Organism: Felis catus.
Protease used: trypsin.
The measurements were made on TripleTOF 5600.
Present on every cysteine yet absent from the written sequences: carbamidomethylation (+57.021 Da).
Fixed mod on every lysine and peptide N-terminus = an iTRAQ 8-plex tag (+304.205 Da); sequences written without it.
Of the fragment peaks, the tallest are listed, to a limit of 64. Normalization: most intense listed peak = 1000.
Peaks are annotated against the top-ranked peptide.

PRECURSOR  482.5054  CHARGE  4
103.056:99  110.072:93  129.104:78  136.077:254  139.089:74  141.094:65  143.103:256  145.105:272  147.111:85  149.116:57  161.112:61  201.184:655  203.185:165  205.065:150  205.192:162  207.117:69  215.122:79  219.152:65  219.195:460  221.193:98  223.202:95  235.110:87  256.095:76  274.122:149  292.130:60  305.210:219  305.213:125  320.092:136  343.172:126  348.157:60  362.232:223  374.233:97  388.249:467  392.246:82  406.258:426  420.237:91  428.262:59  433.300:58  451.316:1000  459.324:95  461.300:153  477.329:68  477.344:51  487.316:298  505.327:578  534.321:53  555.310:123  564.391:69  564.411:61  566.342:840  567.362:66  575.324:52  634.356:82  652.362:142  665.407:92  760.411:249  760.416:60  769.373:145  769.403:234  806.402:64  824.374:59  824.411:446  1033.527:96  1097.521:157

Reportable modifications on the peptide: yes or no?
Yes, the following: oxidation on M3.

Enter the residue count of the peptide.
Length: 12 residues.

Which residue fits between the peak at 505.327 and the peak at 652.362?
Difference 147.035, in line with methionine (M) with oxidation (residue mass 147.035).

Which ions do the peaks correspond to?
292.130 int(FGS)
305.210 tag ion
320.092 int(M(ox)GD)
406.258 b1
451.316 y1
477.329 a2
487.316 b2-H2O
505.327 b2
566.342 y2
634.356 b3-H2O
652.362 b3
665.407 y3
760.411 b5-CH4SO
806.402 b5-H2O
824.411 b5
1097.521 b8-H2O

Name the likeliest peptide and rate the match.
  TVM(ox)GDFGSFVDK - 0.99

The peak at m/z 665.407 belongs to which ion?
The peak at m/z 665.407 belongs to y3, i.e. the last 3 residues (VDK), charge 1+.

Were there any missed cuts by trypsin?
Zero.

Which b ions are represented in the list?
b1, b2, b3 and b5.

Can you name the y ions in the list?
y1, y2 and y3.